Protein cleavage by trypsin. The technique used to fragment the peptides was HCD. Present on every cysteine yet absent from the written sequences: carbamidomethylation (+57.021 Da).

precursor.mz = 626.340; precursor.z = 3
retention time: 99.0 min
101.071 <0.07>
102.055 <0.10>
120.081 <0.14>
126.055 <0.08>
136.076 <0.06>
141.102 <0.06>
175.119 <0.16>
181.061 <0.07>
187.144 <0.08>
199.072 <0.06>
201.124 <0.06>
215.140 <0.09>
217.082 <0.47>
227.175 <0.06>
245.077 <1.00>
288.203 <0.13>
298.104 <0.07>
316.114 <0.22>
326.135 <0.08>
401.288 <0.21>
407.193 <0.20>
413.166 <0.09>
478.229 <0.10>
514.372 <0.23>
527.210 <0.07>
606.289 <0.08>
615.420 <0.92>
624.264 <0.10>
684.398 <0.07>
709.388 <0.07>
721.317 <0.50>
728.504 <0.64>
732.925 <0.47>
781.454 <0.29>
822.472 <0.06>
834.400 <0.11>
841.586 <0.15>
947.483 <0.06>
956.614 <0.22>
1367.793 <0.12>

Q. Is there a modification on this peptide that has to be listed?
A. No, there is none to report.

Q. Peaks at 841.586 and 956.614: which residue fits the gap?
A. Between the peaks lies a gap of 115.028, matching aspartate (D), for which the residue mass is 115.027.

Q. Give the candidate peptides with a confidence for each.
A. DEAPPPDAQDLITLLLR, probability 0.99

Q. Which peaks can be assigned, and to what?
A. 245.077 = b2, 615.420 = y5, 728.504 = y6, 217.082 = a2, 732.925 = y13(2+), 781.454 = y14(2+), 514.372 = y4, 956.614 = y8, 316.114 = b3, 401.288 = y3, 407.193 = internal PPPD, 175.119 = y1, 841.586 = y7, 288.203 = y2, 1367.793 = y12, 102.055 = immonium E, 624.264 = internal PPDAQD, 478.229 = internal PPPDA, 215.140 = internal IT, 413.166 = b4, 606.289 = internal PPPDAQ, 187.144 = internal IT-CO, 527.210 = internal PDAQD, 684.398 = y12(2+), 101.071 = immonium Q, 298.104 = b3-H2O, 227.175 = internal LI